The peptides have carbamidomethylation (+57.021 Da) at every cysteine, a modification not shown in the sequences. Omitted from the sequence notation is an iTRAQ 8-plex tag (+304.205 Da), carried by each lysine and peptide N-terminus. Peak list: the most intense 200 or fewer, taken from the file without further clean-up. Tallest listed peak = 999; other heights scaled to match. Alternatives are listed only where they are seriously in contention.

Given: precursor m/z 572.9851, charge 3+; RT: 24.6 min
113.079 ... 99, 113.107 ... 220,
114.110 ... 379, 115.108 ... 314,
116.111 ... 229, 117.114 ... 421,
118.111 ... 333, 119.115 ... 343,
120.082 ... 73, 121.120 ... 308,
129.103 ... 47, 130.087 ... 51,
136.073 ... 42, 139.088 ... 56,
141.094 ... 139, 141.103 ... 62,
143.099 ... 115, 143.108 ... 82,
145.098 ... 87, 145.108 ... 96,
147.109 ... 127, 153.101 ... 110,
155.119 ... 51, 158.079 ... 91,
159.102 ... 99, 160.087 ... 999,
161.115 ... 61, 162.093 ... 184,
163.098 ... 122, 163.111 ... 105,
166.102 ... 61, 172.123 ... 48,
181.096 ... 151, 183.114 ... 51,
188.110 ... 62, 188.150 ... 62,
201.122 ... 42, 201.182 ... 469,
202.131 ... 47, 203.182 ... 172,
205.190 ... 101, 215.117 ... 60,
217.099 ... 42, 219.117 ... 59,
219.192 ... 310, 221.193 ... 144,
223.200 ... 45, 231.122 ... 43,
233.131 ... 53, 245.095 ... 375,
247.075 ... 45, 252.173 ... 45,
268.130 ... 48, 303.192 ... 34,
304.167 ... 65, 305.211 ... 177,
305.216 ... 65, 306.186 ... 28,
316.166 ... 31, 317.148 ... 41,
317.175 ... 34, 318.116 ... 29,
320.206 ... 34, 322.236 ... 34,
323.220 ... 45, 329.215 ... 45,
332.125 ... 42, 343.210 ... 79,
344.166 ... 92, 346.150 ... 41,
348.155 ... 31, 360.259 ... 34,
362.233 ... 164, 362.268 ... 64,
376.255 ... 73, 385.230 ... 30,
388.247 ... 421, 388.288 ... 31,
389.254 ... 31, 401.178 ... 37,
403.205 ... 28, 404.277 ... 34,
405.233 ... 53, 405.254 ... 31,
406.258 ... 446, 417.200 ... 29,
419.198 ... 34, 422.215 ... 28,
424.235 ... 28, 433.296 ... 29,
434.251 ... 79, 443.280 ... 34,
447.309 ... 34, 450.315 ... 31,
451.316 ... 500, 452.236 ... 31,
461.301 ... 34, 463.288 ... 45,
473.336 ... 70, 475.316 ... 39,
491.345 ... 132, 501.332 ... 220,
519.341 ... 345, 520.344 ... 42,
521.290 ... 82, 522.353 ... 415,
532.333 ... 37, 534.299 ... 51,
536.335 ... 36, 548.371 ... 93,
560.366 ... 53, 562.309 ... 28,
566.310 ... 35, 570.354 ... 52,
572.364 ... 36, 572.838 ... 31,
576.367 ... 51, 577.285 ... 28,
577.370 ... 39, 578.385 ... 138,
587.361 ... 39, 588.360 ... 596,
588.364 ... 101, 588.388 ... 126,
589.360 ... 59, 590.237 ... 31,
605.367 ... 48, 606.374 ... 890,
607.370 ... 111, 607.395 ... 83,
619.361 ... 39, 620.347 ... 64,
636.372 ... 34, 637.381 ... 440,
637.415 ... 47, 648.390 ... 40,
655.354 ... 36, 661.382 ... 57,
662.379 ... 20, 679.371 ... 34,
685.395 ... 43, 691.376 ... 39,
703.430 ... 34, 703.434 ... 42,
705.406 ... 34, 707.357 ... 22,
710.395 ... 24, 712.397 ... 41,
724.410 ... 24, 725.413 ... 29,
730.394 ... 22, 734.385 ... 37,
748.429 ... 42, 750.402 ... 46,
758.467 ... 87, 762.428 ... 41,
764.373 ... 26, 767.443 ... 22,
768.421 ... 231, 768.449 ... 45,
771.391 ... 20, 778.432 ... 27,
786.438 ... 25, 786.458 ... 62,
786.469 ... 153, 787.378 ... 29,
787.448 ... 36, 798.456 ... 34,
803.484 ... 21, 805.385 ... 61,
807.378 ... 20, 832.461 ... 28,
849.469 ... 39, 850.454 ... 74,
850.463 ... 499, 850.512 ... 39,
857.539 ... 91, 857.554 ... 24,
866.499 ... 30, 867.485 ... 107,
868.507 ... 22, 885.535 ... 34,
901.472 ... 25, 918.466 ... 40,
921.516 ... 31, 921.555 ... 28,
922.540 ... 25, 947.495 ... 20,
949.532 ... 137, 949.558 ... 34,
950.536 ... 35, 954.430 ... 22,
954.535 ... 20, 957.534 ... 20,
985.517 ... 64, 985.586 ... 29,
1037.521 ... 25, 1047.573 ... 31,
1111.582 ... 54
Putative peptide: TISPM[Oxidation]VMDAK - 0.99
Elemental formula: C60[13C]14H129N17[15N]2O22S2 | Mass error: -4.5 ppm | Matched intensity: 42% | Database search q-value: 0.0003 | Protein match: Vinculin (Vcl, Q64727) | Taxon: Mus musculus | Neutral mass: 1715.933 Da
Peak identities: 606.374 -> b(3) | 451.316 -> y(1) | 850.463 -> b(5) | 406.258 -> b(1) | 637.381 -> y(3) | 117.114 -> reporter | 522.353 -> y(2) | 114.110 -> reporter | 519.341 -> b(2) | 119.115 -> reporter | 118.111 -> reporter | 115.108 -> reporter | 121.120 -> reporter | 768.421 -> y(4) | 116.111 -> reporter | 113.107 -> reporter | 501.332 -> b(2)-H2O | 305.211 -> cleaved tag | 786.469 -> b(5)-CH4SO | 578.385 -> a(3) | 949.532 -> b(6) | 491.345 -> a(2) | 867.485 -> y(5) | 588.364 -> b(3)-H2O | 344.166 -> int(PM[Oxidation]V) | 434.251 -> y(5)++ | 620.347 -> y(3)-NH3 | 1111.582 -> y(7) | 750.402 -> y(4)-H2O | 332.125 -> int(SPM[Oxidation]) | 520.344 -> b(2) 13C | 703.434 -> b(4) | 619.361 -> y(3)-H2O | 849.469 -> y(5)-H2O | 950.536 -> b(6) 13C | 885.535 -> b(6)-CH4SO | 1047.573 -> y(7)-CH4SO | 832.461 -> b(5)-H2O

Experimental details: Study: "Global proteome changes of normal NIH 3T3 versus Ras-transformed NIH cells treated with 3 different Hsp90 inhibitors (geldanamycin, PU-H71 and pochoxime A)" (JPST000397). Sample from Mus musculus. An isogenic pair of normal and Ras-transformed NIH-3T3 mouse fibroblasts was used to test how three chemically different Hsp90 inhibitors (geldanamycin, PU-H71, pochoxime A) change the proteome, and whether transformed cells are more sensitive. Cells were treated at IC25 doses or with DMSO for 24 h, and the eight conditions were multiplexed with iTRAQ 8-plex in three biological experiments, each fractionated before LC-MS/MS. Experimental condition: material: cultured fibroblast cells; time: 24 h treatment; medium: DMEM with 10% fetal bovine serum; mixed in run: normal NIH-3T3 and Ras-transformed NIH-3T3 cells treated with vehicle (DMSO), geldanamycin, PU-H71 or pochoxime A. Cleavage enzyme: trypsin. Note that the instrument was TripleTOF 5600.